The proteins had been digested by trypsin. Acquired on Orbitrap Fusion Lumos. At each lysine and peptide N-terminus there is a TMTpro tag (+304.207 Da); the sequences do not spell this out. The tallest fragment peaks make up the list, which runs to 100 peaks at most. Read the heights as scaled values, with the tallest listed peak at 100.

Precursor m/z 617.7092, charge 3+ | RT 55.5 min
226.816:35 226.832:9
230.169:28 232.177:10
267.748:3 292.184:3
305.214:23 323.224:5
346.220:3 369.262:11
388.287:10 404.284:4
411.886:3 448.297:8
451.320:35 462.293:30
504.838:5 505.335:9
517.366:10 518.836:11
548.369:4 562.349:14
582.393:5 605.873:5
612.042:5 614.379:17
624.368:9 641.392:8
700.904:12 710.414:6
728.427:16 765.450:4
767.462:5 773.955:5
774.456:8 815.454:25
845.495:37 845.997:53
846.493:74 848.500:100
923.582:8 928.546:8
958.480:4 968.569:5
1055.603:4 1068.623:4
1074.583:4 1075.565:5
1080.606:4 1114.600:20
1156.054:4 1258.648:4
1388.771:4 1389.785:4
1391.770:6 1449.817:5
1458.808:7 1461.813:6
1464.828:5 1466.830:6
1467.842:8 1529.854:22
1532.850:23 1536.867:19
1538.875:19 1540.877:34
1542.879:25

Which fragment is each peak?
451.320 → y1 +K
641.392 → y2 +W[Trp->Kynurenin]
728.427 → y3 +S
815.454 → y4 +S
928.546 → y5 +I
1114.600 → y7 +GE
369.262 → b1(2+) +K
923.582 → b3 +GE
462.293 → b3(2+)
518.836 → b4(2+) +I
562.349 → b5(2+) +S
605.873 → b6(2+) +S
700.904 → b7(2+) +W[Trp->Kynurenin]
624.368 → y2-NH3
710.414 → y3-H2O
612.042 → parent-NH3(3+)
305.214 → intact tag

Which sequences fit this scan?
- KGEISSW[Trp->Kynurenin]K, probability 0.90

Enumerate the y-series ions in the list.
y1, y2, y3, y4, y5 and y7.

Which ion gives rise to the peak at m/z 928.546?
That's y5 at m/z 928.546, in other words the last 5 residues (ISSWK), charge 1+.

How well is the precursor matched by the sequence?
Theoretical m/z 617.7101; mass error -1.4 ppm.

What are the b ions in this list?
b1, b3, b4, b5, b6 and b7.